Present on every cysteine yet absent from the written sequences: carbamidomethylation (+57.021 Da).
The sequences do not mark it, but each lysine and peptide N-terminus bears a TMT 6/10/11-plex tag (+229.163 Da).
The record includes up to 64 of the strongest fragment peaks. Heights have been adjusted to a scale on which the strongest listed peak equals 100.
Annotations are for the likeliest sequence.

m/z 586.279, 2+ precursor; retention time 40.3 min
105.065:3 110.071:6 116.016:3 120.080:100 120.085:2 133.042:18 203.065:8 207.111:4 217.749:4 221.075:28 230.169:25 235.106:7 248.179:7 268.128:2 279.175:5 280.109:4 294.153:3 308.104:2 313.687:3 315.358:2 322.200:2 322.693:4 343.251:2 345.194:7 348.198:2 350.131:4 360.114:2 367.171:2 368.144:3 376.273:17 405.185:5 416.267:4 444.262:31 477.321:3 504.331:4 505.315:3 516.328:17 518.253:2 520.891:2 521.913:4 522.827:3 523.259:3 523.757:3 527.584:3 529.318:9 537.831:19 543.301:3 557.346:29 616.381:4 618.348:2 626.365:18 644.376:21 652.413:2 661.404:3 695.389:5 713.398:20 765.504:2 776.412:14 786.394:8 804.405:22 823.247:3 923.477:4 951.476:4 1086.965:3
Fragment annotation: 221.075 y2 +SD, 368.144 y3 +F, 345.194 b1 +D, 444.262 b2 +V, 557.346 b3 +L, 644.376 b4 +S, 804.405 b5 +C, 951.476 b6 +F, 203.065 y2-H2O, 350.131 y3-H2O, 626.365 b4-H2O, 786.394 b5-H2O, 416.267 a2, 616.381 a4, 776.412 a5, 923.477 a6, 207.111 int(FS-CO), 235.106 int(FS), 280.109 int(CF-CO), 308.104 int(CF), 120.080 imm(F), 133.042 imm(C(cam)), 230.169 intact tag
Top hit: DVLSCFSD 0.99
PTMs: only the fixed ones
Formula: C47[13C]4H79N10[15N]O18S
Calculated mass: 1170.5430 Da
Matched intensity: 65%
Bond coverage: 6 of 7
Species: Danio rerio
Neutral mass: 1170.543 Da

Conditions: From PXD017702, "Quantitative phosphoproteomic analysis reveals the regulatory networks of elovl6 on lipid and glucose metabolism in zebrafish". Species: Danio rerio. Sample details: material: liver; extract: IMAC phosphopeptide enrichment; tmt mix: wild type and elovl6 knockout livers. Proteolysis: trypsin. Mass spectrometer Q Exactive Plus, fragmentation HCD.